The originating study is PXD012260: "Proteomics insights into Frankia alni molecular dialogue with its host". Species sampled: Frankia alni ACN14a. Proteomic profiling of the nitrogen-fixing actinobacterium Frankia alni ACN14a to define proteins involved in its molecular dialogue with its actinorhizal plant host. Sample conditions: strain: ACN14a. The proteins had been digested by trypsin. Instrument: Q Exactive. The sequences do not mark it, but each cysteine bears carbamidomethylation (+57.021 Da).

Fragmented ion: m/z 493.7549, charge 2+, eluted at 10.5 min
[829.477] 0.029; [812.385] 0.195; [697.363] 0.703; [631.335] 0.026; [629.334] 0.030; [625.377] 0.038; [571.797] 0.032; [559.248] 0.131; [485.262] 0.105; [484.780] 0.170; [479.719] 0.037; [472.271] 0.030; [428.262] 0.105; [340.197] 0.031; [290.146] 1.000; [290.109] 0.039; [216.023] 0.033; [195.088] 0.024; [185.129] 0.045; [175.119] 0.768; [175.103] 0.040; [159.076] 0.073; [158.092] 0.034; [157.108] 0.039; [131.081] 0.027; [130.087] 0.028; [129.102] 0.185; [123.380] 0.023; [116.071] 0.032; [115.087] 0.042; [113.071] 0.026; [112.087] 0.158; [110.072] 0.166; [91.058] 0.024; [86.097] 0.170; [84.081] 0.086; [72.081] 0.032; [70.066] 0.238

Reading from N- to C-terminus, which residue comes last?
R = arginine.

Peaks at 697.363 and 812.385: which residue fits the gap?
Gap of 115.022 observed, consistent with residue mass 115.027 for aspartate (D).

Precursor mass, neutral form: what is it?
M = (m/z − 1.00728) × 2 = 985.495 Da.

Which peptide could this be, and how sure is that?
ASLRGPDDR
Assignment confidence: 95%

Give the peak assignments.
- 290.146: y2
- 175.119: y1
- 697.363: b7
- 70.066: imm P
- 812.385: b8
- 86.097: imm L/I
- 112.087: imm R-NH3
- 559.248: y5
- 428.262: b4
- 159.076: b2
- 157.108: y1-H2O
- 158.092: y1-NH3
- 131.081: a2

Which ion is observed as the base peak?
What appears at m/z 290.146 is y2, namely the last 2 residues (DR), charge 1+.

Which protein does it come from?
Phosphoribosylamine--glycine ligase (purD, Q0RBA0), residues 168 to 176.

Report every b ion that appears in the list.
b2, b4, b7 and b8.